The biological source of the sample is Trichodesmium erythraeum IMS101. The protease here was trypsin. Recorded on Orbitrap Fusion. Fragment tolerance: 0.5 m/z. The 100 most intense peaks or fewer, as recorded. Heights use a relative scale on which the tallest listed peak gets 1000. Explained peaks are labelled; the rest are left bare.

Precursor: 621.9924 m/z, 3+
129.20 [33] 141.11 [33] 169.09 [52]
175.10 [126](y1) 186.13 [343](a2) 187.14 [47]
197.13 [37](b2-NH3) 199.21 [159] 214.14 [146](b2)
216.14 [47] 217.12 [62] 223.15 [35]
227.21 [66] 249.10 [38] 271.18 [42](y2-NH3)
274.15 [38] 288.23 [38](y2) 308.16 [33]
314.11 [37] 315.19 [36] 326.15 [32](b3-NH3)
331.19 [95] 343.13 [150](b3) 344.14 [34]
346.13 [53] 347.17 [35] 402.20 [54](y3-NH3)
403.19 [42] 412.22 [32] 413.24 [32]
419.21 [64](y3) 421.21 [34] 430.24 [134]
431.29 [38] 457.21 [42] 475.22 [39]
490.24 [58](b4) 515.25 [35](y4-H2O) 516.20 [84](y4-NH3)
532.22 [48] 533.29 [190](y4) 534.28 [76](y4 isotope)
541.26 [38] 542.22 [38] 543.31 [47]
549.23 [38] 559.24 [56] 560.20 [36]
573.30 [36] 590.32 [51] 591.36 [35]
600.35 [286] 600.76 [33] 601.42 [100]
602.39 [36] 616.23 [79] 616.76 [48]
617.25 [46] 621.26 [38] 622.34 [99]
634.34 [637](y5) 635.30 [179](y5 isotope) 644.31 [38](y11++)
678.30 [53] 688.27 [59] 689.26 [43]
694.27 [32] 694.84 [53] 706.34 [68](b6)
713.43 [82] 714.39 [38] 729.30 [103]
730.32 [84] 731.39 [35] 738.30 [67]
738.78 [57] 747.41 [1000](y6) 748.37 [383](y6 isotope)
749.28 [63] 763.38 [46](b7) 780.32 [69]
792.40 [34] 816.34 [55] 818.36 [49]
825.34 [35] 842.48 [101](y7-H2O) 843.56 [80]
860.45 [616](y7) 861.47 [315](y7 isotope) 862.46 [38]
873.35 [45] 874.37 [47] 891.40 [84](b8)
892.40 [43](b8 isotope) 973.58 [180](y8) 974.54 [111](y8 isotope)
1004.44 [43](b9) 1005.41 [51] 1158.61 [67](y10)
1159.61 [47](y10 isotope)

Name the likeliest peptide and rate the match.
NVEFSEGQIILTNMLR [very strong]

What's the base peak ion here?
Peak at m/z 747.41, assigned y6: the last 6 residues (LTNMLR), charge 1+.

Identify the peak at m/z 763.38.
The annotation at m/z 763.38 is b7, which stands for the first 7 residues (NVEFSEG), charge 1+.

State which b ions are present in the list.
b2, b3, b4, b6, b7, b8 and b9.